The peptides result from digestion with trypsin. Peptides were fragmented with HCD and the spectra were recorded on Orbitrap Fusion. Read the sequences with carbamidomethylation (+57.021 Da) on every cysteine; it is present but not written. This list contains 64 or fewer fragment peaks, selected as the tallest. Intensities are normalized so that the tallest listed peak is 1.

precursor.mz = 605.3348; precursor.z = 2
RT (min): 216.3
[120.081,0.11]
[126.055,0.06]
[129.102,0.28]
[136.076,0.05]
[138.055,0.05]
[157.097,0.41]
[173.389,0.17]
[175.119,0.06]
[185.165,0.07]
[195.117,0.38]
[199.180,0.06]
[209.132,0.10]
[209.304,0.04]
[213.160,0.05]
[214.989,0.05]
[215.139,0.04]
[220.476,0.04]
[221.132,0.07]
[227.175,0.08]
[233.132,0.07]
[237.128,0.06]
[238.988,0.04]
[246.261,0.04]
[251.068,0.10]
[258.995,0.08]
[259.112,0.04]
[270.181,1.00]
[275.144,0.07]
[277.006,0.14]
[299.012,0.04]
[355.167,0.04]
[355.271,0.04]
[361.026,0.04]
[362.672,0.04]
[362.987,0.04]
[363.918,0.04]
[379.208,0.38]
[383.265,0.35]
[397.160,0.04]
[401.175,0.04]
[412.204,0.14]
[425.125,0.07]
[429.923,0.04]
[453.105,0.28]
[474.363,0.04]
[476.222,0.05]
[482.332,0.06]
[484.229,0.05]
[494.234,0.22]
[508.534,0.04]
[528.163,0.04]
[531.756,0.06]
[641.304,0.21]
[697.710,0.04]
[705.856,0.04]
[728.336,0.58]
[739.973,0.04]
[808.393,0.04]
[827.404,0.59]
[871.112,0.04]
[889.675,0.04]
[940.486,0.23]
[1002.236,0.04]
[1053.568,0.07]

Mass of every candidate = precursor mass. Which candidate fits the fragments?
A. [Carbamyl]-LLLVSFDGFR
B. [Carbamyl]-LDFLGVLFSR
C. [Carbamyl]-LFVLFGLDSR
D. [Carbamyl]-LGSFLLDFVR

The answer is A, [Carbamyl]-LLLVSFDGFR.

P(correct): 90%
Peak assignments: 120.08: imm(F) | 129.10: a1+ | 157.10: b1+ | 175.12: y1+ | 185.17: internal-LV-CO | 199.18: internal-LL-CO | 213.16: internal-LV | 227.18: internal-LL | 270.18: b2+ | 355.27: a3+ | 379.21: y3+ | 383.27: b3+ | 476.22: y4-H2O+ | 482.33: b4+ | 494.23: y4+ | 641.30: y5+ | 728.34: y6+ | 827.40: y7+ | 940.49: y8+ | 1053.57: y9+